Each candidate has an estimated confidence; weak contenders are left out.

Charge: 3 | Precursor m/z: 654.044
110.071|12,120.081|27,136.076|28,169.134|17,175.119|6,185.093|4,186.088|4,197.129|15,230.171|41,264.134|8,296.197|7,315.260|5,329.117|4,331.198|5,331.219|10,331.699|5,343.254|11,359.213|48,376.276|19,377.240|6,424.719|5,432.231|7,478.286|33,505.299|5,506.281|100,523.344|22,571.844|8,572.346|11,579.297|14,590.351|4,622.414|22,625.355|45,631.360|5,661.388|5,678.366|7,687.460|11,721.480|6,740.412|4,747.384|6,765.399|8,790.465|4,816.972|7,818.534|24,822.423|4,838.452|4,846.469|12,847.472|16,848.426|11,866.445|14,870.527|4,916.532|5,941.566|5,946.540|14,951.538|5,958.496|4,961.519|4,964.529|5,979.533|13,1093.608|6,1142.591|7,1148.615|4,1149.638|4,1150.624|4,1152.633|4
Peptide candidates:
* [TMT6plex]-SDFVSTLYPVVFK[TMT6plex] (0.99)
Modified residues: a TMT 6/10/11-plex tag on the N-terminus and a TMT 6/10/11-plex tag on K13
Explained intensity: 36%
Cleavages seen: 11 of 12
Observed mass: 1959.110 Da
Order not fixed by the main ion series: S1-D2
Interpreted peaks:
F immonium: 120.081
Y immonium: 136.076
tag ion: 230.171
PVV internal: 296.197
y1: 376.276
b2: 432.231
y2: 523.344
b3: 579.297
y3: 622.414
b4: 678.366
y4: 721.480
b5-H2O: 747.384
b5: 765.399
y5: 818.534
a6: 838.452
b6: 866.445
a7: 951.538
b7-H2O: 961.519
b7: 979.533
b8: 1142.591

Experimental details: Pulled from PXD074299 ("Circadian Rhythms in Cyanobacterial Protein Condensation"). The sample was prepared from Synechococcus elongatus PCC 7942 = FACHB-805. Peptides were generated by digestion with trypsin. Setup: Orbitrap Fusion Lumos, HCD.